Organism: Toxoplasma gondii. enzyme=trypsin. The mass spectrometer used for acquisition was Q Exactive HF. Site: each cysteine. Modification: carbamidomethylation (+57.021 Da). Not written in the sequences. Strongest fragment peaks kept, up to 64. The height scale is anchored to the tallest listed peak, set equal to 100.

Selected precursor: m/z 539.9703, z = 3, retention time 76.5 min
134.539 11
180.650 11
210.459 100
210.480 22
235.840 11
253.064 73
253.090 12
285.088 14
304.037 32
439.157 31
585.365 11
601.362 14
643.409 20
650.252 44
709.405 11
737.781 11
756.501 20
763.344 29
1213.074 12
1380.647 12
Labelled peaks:
650.252: b6
439.157: b4
763.344: b7
643.409: y6
756.501: y7
253.090: b2
Candidate peptides:
#1 DHADPNIVILLVGNK, probability 90%
Modified residues: none
Calculated monoisotopic mass: 1616.8886 Da
Explained intensity: 31%
Bonds covered: 6 of 14
Neutral mass: 1616.889 Da
Order not shown by the fragments: D1-H2, A3-D4, P5-N6, L10-K15